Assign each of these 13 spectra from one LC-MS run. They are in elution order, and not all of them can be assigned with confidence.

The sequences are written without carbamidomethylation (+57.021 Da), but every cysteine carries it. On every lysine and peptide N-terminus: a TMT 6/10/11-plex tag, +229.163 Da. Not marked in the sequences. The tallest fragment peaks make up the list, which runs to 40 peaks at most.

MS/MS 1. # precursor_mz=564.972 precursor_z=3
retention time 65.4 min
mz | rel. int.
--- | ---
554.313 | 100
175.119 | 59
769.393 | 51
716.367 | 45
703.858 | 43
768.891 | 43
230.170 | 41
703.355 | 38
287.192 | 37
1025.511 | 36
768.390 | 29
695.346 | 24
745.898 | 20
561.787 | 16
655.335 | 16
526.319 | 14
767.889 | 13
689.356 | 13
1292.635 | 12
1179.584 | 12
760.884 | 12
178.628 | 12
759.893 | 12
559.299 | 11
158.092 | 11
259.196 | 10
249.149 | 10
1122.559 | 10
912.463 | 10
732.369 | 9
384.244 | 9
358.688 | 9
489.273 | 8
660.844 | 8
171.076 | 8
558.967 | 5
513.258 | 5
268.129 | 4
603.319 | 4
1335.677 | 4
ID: GPP(ox)GPP(ox)GRP(ox)GNSGIR [likely, 75%]
Assignments: 175.12 [y1+], 603.32 [y6+], 716.37 [y7+], 358.69 [y7++], 655.34 [y13++], 703.86 [y14++], 287.19 [b1+], 384.24 [b2+], 554.31 [b4+], 489.27 [b8++], 703.36 [b13++], 759.89 [b14++], 158.09 [y1-NH3+], 912.46 [y9-NH3+], 1025.51 [y10-NH3+], 513.26 [y10-NH3++], 1122.56 [y11-NH3+], 561.79 [y11-NH3++], 1179.58 [y12-NH3+], 1292.64 [y13-NH3+], 695.35 [y14-NH3++], 259.20 [a1+], 526.32 [a4+], 558.97 [parent-H2O+++], 559.30 [parent-NH3+++], 171.08 [internal-P(ox)G], 268.13 [internal-PP(ox)G], 230.17 [cleaved tag]

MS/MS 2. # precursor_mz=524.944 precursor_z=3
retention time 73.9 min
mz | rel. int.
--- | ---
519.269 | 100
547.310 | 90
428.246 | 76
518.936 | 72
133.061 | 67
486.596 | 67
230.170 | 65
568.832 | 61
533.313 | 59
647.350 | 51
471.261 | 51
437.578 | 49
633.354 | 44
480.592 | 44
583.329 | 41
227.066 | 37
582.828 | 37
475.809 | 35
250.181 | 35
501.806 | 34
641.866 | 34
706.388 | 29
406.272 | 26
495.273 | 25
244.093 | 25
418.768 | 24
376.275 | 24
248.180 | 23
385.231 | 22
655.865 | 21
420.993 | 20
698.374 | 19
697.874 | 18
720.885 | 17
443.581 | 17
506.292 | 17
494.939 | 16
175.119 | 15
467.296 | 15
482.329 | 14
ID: LRPTRPCAEEN with an M+1 precursor [likely, 70%]
Assignments: 133.06 [y1+], 250.18 [b2++], 475.81 [b6++], 655.87 [b9++], 244.09 [y2-H2O+], 482.33 [b2-NH3+], 418.77 [b5-NH3++], 467.30 [b6-NH3++], 547.31 [b7-NH3++], 582.83 [b8-NH3++], 647.35 [b9-NH3++], 518.94 [parent-NH3+++], 230.17 [cleaved tag], 519.27 [parent-NH3+++ isotope], 583.33 [b8-NH3++ isotope]

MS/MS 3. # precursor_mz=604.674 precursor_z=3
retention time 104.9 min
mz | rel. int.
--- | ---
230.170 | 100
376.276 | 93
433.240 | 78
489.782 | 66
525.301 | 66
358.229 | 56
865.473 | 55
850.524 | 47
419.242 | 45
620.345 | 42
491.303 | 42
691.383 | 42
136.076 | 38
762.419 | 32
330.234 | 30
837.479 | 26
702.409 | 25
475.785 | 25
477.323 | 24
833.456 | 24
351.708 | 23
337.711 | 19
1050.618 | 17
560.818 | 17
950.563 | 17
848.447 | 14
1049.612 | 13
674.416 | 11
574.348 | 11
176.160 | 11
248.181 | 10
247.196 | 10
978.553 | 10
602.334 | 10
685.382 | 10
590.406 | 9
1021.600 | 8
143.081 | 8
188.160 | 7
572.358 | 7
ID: RASSAYLAAAEDK with an M+1 precursor [near certain, 99%]
Mods: only the fixed ones
Elemental formula: C73[13C]8H133N19[15N]2O25
Matched intensity: 71%
Source protein: TBC1 domain family member 2A (TBC1D2, Q9BYX2)
Location: 344-356
Species: Homo sapiens
Assignments: 376.28 [y1+], 491.30 [y2+], 620.35 [y3+], 691.38 [y4+], 762.42 [y5+], 833.46 [y6+], 702.41 [b5+], 351.71 [b5++], 865.47 [b6+], 433.24 [b6++], 978.55 [b7+], 489.78 [b7++], 525.30 [b8++], 560.82 [b9++], 602.33 [y3-H2O+], 685.38 [b5-NH3+], 848.45 [b6-NH3+], 674.42 [a5+], 837.48 [a6+], 950.56 [a7+], 143.08 [internal-AA], 136.08 [imm Y], 230.17 [cleaved tag]

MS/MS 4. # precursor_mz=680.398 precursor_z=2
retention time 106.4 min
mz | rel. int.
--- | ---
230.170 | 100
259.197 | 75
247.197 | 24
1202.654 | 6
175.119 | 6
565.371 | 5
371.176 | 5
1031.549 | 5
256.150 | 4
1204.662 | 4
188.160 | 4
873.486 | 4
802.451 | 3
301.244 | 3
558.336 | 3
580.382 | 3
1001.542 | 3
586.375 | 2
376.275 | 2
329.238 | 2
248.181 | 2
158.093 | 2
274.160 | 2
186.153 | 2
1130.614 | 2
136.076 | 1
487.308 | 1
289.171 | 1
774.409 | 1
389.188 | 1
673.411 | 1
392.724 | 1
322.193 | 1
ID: VGTVSEAQLAR [very likely, 90%]
Mods: only the fixed ones
Elemental formula: C55[13C]4H103N16[15N]O19
Matched intensity: 48%
Source protein: Myoferlin (MYOF, Q9NZM1)
Location: 170-180
Species: Homo sapiens
Termini: one end was not made by the enzyme
Assignments: 175.12 [y1+], 558.34 [y5+], 774.41 [y7+], 1031.55 [y10+], 329.24 [b1+], 487.31 [b3+], 586.38 [b4+], 673.41 [b5+], 802.45 [b6+], 873.49 [b7+], 1001.54 [b8+], 158.09 [y1-NH3+], 301.24 [a1+], 230.17 [cleaved tag]

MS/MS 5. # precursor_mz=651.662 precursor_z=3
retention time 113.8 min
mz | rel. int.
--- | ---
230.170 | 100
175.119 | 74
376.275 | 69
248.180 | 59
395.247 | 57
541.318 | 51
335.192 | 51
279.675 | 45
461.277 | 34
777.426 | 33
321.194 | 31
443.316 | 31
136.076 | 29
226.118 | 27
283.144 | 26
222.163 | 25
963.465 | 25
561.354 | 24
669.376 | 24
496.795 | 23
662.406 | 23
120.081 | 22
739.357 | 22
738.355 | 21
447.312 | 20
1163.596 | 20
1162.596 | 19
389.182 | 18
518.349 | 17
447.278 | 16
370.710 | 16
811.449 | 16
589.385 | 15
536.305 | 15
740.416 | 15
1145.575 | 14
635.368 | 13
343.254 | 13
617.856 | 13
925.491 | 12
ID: IM(ox)DQAANPQYVWDR with an M+1 precursor [long shot, 25%]; alternatively ACLGCMGAGPGRCK [long shot, 15%]
Another sequence also explains some of the peaks.
Assignments, taking the likeliest candidate: 175.12 [y1+], 738.36 [y5+], 963.47 [y7+], 343.25 [b1+], 541.32 [b3-CH4SO+], 669.38 [b4-CH4SO+], 740.42 [b5-CH4SO+], 811.45 [b6-CH4SO+], 925.49 [b7-CH4SO+], 136.08 [imm Y], 230.17 [cleaved tag], 739.36 [y5+ isotope]

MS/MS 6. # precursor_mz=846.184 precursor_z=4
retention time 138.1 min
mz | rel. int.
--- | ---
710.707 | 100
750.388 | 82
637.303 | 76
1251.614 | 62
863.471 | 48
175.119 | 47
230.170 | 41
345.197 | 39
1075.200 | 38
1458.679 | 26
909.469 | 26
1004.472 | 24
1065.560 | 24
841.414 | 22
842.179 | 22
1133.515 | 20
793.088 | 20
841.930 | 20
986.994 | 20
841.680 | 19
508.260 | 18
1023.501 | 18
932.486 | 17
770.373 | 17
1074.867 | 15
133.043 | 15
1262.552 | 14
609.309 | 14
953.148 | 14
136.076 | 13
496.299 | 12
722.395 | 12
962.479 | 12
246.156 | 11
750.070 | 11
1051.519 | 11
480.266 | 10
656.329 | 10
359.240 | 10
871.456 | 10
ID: DYELLCLDGTRKPVEEYANCHLAR with an M+1 precursor [near certain, 99%]
Mods: only the fixed ones
Elemental formula: C141[13C]8H236N38[15N]2O45S2
Matched intensity: 85%
Source protein: Serotransferrin (TF, P02787)
Location: 577-600
Species: Homo sapiens
Assignments: 175.12 [y1+], 246.16 [y2+], 359.24 [y3+], 496.30 [y4+], 656.33 [y5+], 770.37 [y6+], 841.41 [y7+], 1004.47 [y8+], 1133.52 [y9+], 1262.55 [y10+], 1458.68 [y12+], 1065.56 [y16++], 710.71 [y16+++], 345.20 [b1+], 508.26 [b2+], 637.30 [b3+], 750.39 [b4+], 863.47 [b5+], 1023.50 [b6+], 1251.61 [b8+], 750.07 [b15+++], 793.09 [b16+++], 962.48 [b20+++], 480.27 [a2+], 609.31 [a3+], 722.40 [a4+], 841.68 [parent-NH3++++], 133.04 [imm C(cam)], 136.08 [imm Y], 230.17 [cleaved tag], 841.93 [parent-NH3++++ isotope], 842.18 [parent-NH3++++ 2nd isotope]

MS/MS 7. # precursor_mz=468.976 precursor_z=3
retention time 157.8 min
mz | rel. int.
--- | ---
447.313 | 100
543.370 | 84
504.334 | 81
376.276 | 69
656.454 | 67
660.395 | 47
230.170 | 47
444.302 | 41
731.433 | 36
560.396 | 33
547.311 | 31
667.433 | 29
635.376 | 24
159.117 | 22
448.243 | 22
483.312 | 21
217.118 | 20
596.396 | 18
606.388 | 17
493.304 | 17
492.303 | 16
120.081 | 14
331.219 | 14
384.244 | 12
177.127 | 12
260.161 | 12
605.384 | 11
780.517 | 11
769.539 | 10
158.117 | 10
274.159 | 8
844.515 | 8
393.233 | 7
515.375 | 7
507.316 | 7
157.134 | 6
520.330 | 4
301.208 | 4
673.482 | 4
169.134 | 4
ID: M(ox)AVLALLAK with an M+1 precursor [near certain, 99%]
Mods: oxidation on M1
Elemental formula: C59[13C]8H120N12[15N]2O15S
Matched intensity: 64%
Source protein: DNA-dependent protein kinase catalytic subunit (PRKDC, P78527)
Location: 1643-1651
Species: Homo sapiens
Assignments: 376.28 [y1+], 447.31 [y2+], 560.40 [y3+], 673.48 [y4+], 448.24 [b2+], 547.31 [b3+], 660.40 [b4+], 731.43 [b5+], 844.52 [b6+], 543.37 [y3-NH3+], 656.45 [y4-NH3+], 384.24 [b2-CH4SO+], 483.31 [b3-CH4SO+], 596.40 [b4-CH4SO+], 667.43 [b5-CH4SO+], 780.52 [b6-CH4SO+], 230.17 [cleaved tag]

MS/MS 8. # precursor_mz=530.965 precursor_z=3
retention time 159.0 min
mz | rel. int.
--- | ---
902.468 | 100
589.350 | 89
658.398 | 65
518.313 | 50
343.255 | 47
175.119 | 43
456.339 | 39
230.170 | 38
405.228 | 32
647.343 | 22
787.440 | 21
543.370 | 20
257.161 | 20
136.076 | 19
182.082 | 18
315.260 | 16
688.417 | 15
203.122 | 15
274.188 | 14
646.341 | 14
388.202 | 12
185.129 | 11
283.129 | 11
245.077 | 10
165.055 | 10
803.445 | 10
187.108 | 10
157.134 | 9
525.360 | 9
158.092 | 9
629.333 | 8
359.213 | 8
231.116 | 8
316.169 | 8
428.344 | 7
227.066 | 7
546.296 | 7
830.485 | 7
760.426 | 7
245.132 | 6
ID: LLSDEDVALMVR with an M+1 precursor [near certain, 99%]
Mods: only the fixed ones
Elemental formula: C66[13C]4H121N16[15N]O22S
Matched intensity: 84%
Source protein: Neutrophil cytosol factor 4 (NCF4, Q15080)
Location: 297-308
Species: Homo sapiens
Assignments: 175.12 [y1+], 274.19 [y2+], 405.23 [y3+], 518.31 [y4+], 589.35 [y5+], 688.42 [y6+], 803.45 [y7+], 343.26 [b1+], 456.34 [b2+], 543.37 [b3+], 658.40 [b4+], 787.44 [b5+], 902.47 [b6+], 158.09 [y1-NH3+], 257.16 [y2-NH3+], 388.20 [y3-NH3+], 525.36 [b3-H2O+], 315.26 [a1+], 428.34 [a2+], 157.13 [internal-AL-CO], 185.13 [internal-AL], 203.12 [internal-MV-CO], 227.07 [internal-DE-H2O], 231.12 [internal-MV], 245.08 [internal-DE], 245.13 [internal-LM], 316.17 [internal-ALM], 230.17 [cleaved tag]

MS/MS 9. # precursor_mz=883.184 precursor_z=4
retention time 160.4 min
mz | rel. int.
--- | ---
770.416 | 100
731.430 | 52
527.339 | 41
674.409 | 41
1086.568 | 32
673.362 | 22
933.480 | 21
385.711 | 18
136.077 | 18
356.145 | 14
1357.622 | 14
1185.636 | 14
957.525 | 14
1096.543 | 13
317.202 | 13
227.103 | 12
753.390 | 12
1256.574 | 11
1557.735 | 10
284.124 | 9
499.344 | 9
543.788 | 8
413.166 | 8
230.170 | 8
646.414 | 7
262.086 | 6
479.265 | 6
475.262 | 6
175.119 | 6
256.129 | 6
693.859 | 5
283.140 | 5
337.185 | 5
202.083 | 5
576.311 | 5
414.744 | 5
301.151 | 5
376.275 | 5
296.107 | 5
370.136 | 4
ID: SPIFGPEEVNSVEGNSVSITCYYPPTSVNR with an M+1 precursor [very likely, 95%]
Mods: only the fixed ones
Elemental formula: C152[13C]4H239N38[15N]O52S
Matched intensity: 93%
Source protein: Polymeric immunoglobulin receptor (PIGR, P01833)
Location: 20-49
Species: Homo sapiens
Assignments: 175.12 [y1+], 475.26 [y4+], 576.31 [y5+], 673.36 [y6+], 337.19 [y6++], 770.42 [y7+], 385.71 [y7++], 933.48 [y8+], 1096.54 [y9+], 1256.57 [y10+], 1357.62 [y11+], 1557.74 [y13+], 317.20 [b1+], 527.34 [b3+], 674.41 [b4+], 731.43 [b5+], 957.53 [b7+], 1086.57 [b8+], 1185.64 [b9+], 753.39 [y7-NH3+], 499.34 [a3+], 646.41 [a4+], 202.08 [internal-NS], 227.10 [internal-PE], 262.09 [internal-TC], 283.14 [internal-VNS-H2O], 284.12 [internal-GPE], 301.15 [internal-VNS], 356.15 [internal-PEE], 413.17 [internal-GPEE], 136.08 [imm Y], 230.17 [cleaved tag]

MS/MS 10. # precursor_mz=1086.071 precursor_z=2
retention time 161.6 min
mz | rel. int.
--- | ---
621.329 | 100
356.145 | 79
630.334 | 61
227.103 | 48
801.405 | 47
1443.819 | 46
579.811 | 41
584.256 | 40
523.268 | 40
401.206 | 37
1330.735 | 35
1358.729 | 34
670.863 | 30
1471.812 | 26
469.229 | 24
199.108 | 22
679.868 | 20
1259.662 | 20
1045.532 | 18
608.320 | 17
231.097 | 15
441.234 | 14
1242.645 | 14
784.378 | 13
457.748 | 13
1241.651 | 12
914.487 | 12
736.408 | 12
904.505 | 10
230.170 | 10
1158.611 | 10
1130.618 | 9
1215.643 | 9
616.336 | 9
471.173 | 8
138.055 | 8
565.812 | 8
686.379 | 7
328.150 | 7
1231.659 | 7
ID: RGNEDIMITVIPEEIDP with an M+1 precursor [near certain, 99%]
Mods: only the fixed ones
Elemental formula: C91[13C]4H157N22[15N]O32S
Matched intensity: 82%
Source protein: Serine protease HTRA1 (HTRA1, Q92743)
Location: 464-480
Species: Homo sapiens
Assignments: 231.10 [y2+], 686.38 [b4+], 801.41 [b5+], 914.49 [b6+], 1045.53 [b7+], 1158.61 [b8+], 579.81 [b8++], 1259.66 [b9+], 630.33 [b9++], 1358.73 [b10+], 679.87 [b10++], 1471.81 [b11+], 736.41 [b11++], 584.26 [y5-H2O+], 784.38 [b5-NH3+], 1241.65 [b9-H2O+], 1242.65 [b9-NH3+], 621.33 [b9-H2O++], 670.86 [b10-H2O++], 1130.62 [a8+], 1231.66 [a9+], 1330.74 [a10+], 1443.82 [a11+], 199.11 [internal-PE-CO], 227.10 [internal-PE], 356.15 [internal-PEE], 469.23 [internal-IPEE], 230.17 [cleaved tag]

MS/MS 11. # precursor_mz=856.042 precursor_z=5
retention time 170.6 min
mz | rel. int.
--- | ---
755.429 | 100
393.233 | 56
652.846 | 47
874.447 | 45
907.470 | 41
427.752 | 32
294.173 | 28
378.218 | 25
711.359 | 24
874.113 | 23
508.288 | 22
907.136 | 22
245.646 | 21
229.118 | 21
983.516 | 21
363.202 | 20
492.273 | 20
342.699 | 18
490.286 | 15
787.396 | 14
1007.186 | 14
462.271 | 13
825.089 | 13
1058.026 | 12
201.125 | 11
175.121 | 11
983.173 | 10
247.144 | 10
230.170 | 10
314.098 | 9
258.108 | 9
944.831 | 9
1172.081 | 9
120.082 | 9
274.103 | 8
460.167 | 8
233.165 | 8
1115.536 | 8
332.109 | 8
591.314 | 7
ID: YPPPAVESDAADIVFLIDSSEGVRPDGFAHIRDFVSR with an M+2 precursor [very likely, 90%]
Mods: only the fixed ones
Elemental formula: C190[13C]4H294N49[15N]O59
Matched intensity: 76%
Source protein: Collagen alpha-3(VI) chain (COL6A3, P12111)
Location: 1425-1461
Species: Homo sapiens
Assignments: 175.12 [y1+], 508.29 [y4+], 652.85 [y11++], 591.31 [y15+++], 711.36 [y19+++], 787.40 [y21+++], 825.09 [y22+++], 874.11 [y23+++], 907.14 [y24+++], 944.83 [y25+++], 983.17 [y26+++], 393.23 [b1+], 490.29 [b2+], 755.43 [b5+], 1058.03 [y19-NH3++], 1115.54 [y20-NH3++], 1172.08 [y21-NH3++], 201.13 [internal-VE-CO], 229.12 [internal-VE], 247.14 [internal-VF], 258.11 [internal-DAA], 274.10 [internal-SDA], 314.10 [internal-ESD-H2O], 332.11 [internal-ESD], 363.20 [internal-PPPA], 462.27 [internal-PPPAV], 120.08 [imm F], 230.17 [cleaved tag], 874.45 [y23+++ isotope], 907.47 [y24+++ isotope]

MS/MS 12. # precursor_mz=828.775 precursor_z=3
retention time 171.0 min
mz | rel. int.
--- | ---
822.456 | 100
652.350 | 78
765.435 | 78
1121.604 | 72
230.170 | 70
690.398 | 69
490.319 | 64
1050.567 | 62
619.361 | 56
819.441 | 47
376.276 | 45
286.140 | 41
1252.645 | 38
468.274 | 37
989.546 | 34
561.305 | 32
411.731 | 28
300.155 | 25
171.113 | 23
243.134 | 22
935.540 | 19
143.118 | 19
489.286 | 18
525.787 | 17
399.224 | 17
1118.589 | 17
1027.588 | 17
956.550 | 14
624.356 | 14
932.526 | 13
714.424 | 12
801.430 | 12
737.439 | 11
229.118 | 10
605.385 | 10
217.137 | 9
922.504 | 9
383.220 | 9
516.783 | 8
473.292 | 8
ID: TGTYIGIDAMLEGLEAENK with an M+1 precursor [near certain, 99%]
Mods: only the fixed ones
Elemental formula: C103[13C]8H181N23[15N]2O36S
Matched intensity: 84%
Source protein: Receptor-type tyrosine-protein phosphatase C (PTPRC, P08575)
Location: 860-878
Species: Homo sapiens
Assignments: 376.28 [y1+], 490.32 [y2+], 619.36 [y3+], 690.40 [y4+], 819.44 [y5+], 932.53 [y6+], 989.55 [y7+], 1118.59 [y8+], 489.29 [b3+], 652.35 [b4+], 765.44 [b5+], 822.46 [b6+], 935.54 [b7+], 1050.57 [b8+], 1121.60 [b9+], 1252.65 [b10+], 473.29 [y2-NH3+], 801.43 [y5-H2O+], 624.36 [a4+], 737.44 [a5+], 143.12 [internal-IG-CO], 171.11 [internal-IG], 229.12 [internal-ID], 243.13 [internal-LE], 286.14 [internal-GID], 300.16 [internal-IDA], 399.22 [internal-IGID], 230.17 [cleaved tag]

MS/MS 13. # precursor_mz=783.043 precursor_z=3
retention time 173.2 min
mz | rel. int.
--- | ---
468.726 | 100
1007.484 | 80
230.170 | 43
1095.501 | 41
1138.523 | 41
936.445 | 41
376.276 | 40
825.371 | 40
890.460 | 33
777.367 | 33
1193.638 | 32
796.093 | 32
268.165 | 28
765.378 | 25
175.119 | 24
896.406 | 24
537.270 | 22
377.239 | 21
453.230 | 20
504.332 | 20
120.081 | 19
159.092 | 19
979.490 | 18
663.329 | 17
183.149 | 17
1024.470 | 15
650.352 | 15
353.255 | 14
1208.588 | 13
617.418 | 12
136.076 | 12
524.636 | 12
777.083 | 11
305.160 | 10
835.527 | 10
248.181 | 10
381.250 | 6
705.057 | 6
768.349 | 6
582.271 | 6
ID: FCIDNGAMIAQAGWEMFR with an M+1 precursor [near certain, 99%]
Mods: only the fixed ones
Elemental formula: C101[13C]4H157N26[15N]O28S3
Matched intensity: 55%
Source protein: tRNA N6-adenosine threonylcarbamoyltransferase (OSGEP, Q9NPF4)
Location: 291-308
Species: Homo sapiens
Assignments: 175.12 [y1+], 453.23 [y3+], 582.27 [y4+], 768.35 [y5+], 825.37 [y6+], 896.41 [y7+], 1024.47 [y8+], 1095.50 [y9+], 1208.59 [y10+], 377.24 [b1+], 537.27 [b2+], 650.35 [b3+], 765.38 [b4+], 936.45 [b6+], 1007.48 [b7+], 1138.52 [b8+], 305.16 [y2-NH3+], 979.49 [a7+], 120.08 [imm F], 159.09 [imm W], 230.17 [cleaved tag]

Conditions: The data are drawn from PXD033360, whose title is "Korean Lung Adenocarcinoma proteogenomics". The sample comes from Homo sapiens. Sample details: material: lung tissue; clinical group: never-smoker lung adenocarcinoma without EGFR or ALK alteration; extract: tryptic peptides, high-pH reversed-phase fraction, global proteome; fraction: 10. Protein digestion was performed with trypsin. How were the spectra acquired? On Q Exactive, using HCD.